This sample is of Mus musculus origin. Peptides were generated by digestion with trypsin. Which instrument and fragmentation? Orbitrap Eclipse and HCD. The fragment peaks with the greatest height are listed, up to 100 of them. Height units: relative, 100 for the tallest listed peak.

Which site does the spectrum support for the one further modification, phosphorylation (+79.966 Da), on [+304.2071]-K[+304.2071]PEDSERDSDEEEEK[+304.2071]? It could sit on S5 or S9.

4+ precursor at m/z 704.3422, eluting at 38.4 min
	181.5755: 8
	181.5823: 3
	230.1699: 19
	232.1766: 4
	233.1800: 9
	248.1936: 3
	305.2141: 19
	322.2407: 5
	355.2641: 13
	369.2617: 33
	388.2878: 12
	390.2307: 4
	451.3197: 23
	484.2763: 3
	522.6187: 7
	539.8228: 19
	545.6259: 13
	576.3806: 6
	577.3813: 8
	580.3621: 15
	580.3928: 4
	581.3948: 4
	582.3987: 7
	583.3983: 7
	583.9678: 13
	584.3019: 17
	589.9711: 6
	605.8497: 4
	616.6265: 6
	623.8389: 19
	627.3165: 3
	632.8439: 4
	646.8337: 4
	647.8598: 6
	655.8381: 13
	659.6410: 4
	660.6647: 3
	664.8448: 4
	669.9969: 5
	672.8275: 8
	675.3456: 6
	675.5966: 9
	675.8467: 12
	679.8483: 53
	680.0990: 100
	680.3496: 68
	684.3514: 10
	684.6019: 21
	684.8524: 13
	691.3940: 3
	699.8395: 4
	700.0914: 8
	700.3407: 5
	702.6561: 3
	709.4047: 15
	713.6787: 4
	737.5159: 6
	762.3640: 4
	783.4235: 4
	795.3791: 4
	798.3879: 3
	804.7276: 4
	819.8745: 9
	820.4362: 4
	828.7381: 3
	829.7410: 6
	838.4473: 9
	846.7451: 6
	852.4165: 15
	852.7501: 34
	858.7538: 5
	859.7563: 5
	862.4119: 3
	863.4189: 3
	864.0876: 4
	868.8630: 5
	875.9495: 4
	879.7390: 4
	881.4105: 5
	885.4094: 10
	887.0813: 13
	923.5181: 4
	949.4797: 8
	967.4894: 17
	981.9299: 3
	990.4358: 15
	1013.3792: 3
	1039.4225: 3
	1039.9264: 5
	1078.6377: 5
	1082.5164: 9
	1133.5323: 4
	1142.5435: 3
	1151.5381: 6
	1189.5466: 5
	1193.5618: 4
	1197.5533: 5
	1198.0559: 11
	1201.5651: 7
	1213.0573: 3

The evidence from b8³⁺ at 522.6187, b6²⁺ at 647.8598 and b8²⁺ at 783.4235 fits S9 and not S5. The modified residue is S9: [+304.2071]-K[+304.2071]PEDSERDS[+79.9663]DEEEEK[+304.2071].

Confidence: confident
Assignments: 451.3197: y1 | 580.3621: y2 | 709.4047: y3 | 838.4473: y4 | 967.4894: y5 | 1082.5164: y6 | 868.8630: y11²⁺ | 1039.4225: y14²⁺ | 737.5159: b1 | 369.2617: b1²⁺ | 1078.6377: b4 | 539.8228: b4²⁺ | 647.8598: b6²⁺ | 484.2763: b7³⁺ | 783.4235: b8²⁺ | 522.6187: b8³⁺ | 616.6265: b10³⁺ | 659.6410: b11³⁺ | 702.6561: b12³⁺ | 691.3940: y3-H2O | 820.4362: y4-H2O | 949.4797: y5-H2O | 1151.5381: y7-H3PO4 | 819.8745: y11-H3PO4²⁺ | 990.4358: y14-H3PO4²⁺ | 1133.5323: b14-H3PO4²⁺ | 679.8483: p-H3PO4⁴⁺ | 699.8395: p-H2O⁴⁺ | 700.0914: p-NH3⁴⁺ | 305.2141: whole tag | 680.0990: p-H3PO4⁴⁺ iso1 | 680.3496: p-H3PO4⁴⁺ iso2 | 700.3407: p-NH3⁴⁺ iso1 | 1039.9264: y14²⁺ iso1